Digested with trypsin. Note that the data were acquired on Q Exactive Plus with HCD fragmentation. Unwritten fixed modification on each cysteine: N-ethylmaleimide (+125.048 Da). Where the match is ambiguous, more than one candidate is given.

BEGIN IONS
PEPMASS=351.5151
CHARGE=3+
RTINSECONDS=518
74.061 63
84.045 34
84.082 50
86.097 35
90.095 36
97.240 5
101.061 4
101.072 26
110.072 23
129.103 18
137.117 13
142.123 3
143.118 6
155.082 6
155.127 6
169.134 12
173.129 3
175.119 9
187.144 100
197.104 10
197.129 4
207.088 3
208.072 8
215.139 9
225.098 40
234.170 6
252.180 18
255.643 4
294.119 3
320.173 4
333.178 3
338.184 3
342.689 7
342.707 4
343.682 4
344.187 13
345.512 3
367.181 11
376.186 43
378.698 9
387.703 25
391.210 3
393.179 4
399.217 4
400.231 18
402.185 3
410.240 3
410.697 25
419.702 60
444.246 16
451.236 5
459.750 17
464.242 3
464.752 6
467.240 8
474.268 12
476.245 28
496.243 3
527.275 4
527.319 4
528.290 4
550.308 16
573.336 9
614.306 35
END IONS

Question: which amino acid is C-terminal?
Lysine [K].

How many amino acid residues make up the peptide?
It has 9 residues.

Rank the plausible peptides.
TLSHSQM(ox)PK(+8)
Match confidence: 99%

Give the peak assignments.
155.127 -> y1; 252.180 -> y2; 399.217 -> y3; 527.275 -> y4; 614.306 -> y5; 376.186 -> y6++; 419.702 -> y7++; 476.245 -> y8++; 215.139 -> b2; 137.117 -> y1-H2O; 234.170 -> y2-H2O; 550.308 -> y5-CH4SO; 344.187 -> y6-CH4SO++; 367.181 -> y6-H2O++; 387.703 -> y7-CH4SO++; 410.697 -> y7-H2O++; 444.246 -> y8-CH4SO++; 467.240 -> y8-H2O++; 197.129 -> b2-H2O; 74.061 -> a1; 187.144 -> a2; 345.512 -> p-H2O+++; 197.104 -> internal SH-CO; 207.088 -> internal SH-H2O; 225.098 -> internal SH; 320.173 -> internal LSH-H2O; 338.184 -> internal LSH; 84.045 -> imm. Q-NH3; 86.097 -> imm. L/I; 101.072 -> imm. Q; 110.072 -> imm. H

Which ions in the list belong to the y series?
y1, y2, y3, y4, y5, y6, y7 and y8.

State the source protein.
T-complex protein 1 subunit epsilon (CCT5, Q7KKI0), residues 234 to 242 (not unique: other genes encoding it, 1).

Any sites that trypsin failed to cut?
No missed sites.

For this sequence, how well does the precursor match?
The expected m/z is 351.5143, making the error +2.2 ppm.